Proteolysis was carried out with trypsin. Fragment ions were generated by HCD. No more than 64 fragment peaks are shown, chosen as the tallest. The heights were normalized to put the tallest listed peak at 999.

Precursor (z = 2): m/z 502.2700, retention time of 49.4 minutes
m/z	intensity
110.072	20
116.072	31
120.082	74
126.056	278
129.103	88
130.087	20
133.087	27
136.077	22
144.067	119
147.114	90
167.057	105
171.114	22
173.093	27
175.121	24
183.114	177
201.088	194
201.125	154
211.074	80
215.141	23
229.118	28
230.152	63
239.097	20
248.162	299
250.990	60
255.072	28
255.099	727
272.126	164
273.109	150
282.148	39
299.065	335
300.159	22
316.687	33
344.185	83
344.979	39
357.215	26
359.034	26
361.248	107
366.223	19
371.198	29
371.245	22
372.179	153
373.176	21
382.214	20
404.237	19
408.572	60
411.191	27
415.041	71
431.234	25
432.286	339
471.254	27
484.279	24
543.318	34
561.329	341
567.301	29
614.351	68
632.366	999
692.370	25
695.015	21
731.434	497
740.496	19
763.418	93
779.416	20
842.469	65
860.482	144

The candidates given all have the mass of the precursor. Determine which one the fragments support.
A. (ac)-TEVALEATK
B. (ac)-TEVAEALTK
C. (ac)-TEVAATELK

(ac)-TEVAEALTK (B).

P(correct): 0.90
What each peak is:
y6 632.366
b2-H2O 255.099
y7 731.434
y5 561.329
y4 432.286
y2 248.162
internal AE 201.088
internal AEA 272.126
internal EV-CO 201.125
b3 372.179
b2 273.109
y8 860.482
b1 144.067
y3 361.248
y1 147.114
y1-H2O 129.103
a3 344.185
y6-H2O 614.351
y8-H2O 842.469
y2-H2O 230.152
internal EVA-H2O 282.148
y5-H2O 543.318
y6^2+ 316.687
a1 116.072
internal VAEA 371.198
internal EV 229.118
internal AE-CO 173.093
y7-H2O^2+ 357.215
internal LT 215.141
internal VA 171.114
internal EVA 300.159
y1-NH3 130.087
y7^2+ 366.223